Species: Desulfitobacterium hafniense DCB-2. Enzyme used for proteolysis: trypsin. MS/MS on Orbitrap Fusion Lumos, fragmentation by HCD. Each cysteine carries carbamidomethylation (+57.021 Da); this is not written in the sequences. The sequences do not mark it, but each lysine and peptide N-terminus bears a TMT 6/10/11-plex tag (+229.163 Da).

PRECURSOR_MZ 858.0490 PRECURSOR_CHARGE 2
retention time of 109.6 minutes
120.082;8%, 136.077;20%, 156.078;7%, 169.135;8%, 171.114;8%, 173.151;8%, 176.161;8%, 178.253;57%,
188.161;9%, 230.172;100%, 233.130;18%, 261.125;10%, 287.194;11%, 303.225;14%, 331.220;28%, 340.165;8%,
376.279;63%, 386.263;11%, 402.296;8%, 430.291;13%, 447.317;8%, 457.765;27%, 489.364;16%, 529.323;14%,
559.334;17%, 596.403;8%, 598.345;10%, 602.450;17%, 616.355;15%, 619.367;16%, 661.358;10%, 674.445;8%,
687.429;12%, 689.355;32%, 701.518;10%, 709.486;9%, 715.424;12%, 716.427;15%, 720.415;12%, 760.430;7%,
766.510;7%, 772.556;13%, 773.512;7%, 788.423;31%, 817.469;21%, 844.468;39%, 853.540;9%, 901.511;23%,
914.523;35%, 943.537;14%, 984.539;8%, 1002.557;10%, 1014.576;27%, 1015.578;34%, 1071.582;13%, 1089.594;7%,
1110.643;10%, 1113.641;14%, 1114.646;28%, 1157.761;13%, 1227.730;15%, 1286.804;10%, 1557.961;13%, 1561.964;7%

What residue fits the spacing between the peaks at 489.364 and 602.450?
A gap of 113.086 fits leucine or isoleucine (L/I), residue mass 113.084.

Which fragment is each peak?
230.172 (tag ion), 303.225 (a1+), 331.220 (b1+), 376.279 (y1+), 402.296 (a2+), 430.291 (b2+), 489.364 (y2+), 559.334 (b3+), 598.345 (b4-H2O+), 602.450 (y3+), 616.355 (b4+), 687.429 (a5+), 701.518 (y4+), 715.424 (b5+), 772.556 (y5+), 844.468 (b6+), 943.537 (b7+), 1014.576 (b8+), 1015.578 (b8+ iso1), 1113.641 (b9+)

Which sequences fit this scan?
TVEGVEVAVLLK
How sure: secure
Other candidates: -

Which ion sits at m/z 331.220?
Identity of m/z 331.220: b1+ - the first residue (T), charge 1+.